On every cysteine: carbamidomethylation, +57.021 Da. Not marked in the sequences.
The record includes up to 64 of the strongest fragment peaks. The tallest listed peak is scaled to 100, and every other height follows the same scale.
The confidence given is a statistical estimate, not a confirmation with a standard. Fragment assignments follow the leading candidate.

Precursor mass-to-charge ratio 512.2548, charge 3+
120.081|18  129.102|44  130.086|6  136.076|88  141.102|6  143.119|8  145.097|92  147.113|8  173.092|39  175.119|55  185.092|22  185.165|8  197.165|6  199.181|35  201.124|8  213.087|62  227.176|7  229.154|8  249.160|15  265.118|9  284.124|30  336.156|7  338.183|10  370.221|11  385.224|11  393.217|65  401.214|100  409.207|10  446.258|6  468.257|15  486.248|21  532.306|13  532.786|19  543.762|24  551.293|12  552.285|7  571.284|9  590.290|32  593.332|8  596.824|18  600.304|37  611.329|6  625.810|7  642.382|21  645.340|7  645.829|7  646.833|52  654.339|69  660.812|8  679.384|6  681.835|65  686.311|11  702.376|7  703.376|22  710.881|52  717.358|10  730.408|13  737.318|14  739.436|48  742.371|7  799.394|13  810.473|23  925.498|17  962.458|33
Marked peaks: Y immonium at 136.076; a2 at 145.097; b2 at 173.092; y1 at 175.119; internal DP-CO at 185.092; internal DP at 213.087; b3 at 336.156; y6^2 at 393.217; y3 at 401.214; y8^2 at 486.248; y9^2 at 543.762; y10^2 at 600.304; y11^2 at 681.835; y12^2 at 717.358
Best hit: TAYLDADIRDPER
Reliability: possible, 50%
Other contenders: TAYLDADLRDPER [possible, 50%]
I/L variants: identical fragment masses.

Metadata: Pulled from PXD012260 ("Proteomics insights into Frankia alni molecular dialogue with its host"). The sample is from Frankia alni ACN14a. Recorded for this sample: strain: ACN14a. enzyme=trypsin. Instrument | Q Exactive.